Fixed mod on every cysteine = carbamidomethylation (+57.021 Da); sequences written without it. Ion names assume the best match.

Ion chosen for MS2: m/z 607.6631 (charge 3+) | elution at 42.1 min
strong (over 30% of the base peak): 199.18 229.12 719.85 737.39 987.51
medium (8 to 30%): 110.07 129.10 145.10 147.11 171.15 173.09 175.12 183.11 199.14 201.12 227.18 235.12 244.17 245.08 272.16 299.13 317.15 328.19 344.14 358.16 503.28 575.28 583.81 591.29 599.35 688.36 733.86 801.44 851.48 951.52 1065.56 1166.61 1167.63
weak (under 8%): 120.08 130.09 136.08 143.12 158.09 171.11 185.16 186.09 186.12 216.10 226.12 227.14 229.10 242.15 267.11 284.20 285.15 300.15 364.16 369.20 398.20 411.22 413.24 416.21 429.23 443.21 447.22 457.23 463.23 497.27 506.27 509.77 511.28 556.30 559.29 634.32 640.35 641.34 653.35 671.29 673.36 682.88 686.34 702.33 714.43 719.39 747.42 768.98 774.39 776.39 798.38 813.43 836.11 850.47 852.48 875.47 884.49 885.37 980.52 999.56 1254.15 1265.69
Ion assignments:
147.11 → y1
503.28 → y4
640.35 → y5
737.39 → y6
369.20 → y6(2+)
850.47 → y7
951.52 → y8
1065.56 → y9
1166.61 → y10
583.81 → y10(2+)
1265.69 → y11
682.88 → y12(2+)
229.12 → b2
358.16 → b3
457.23 → b4
556.30 → b5
129.10 → y1-H2O
130.09 → y1-NH3
719.39 → y6-H2O
201.12 → a2
429.23 → a4
299.13 → internal TNT-H2O
317.15 → internal TNT
328.19 → internal EVV
344.14 → internal DEV
364.16 → internal PHE
416.21 → internal VTNT
443.21 → internal DEVV
463.23 → internal PHEV
591.29 → internal PHEVQ
110.07 → H immonium
Best match: IDEVVVTNTIPHEVQK
Reliability: 0.99
PTMs: none
Elemental formula: C80H133N21O27
Monoisotopic mass: 1819.9680 Da
Mass error: -0.3 ppm
From protein: Phosphoribosyl pyrophosphate synthase-associated protein 2 (PRPSAP2, O60256)
Protein positions: 315-330
Protein's organism: Homo sapiens
Precursor neutral mass: 1819.967 Da
Order taken from the database: I1-D2, E13-Q15

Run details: Sample origin: Homo sapiens. MS/MS fragmentation: HCD.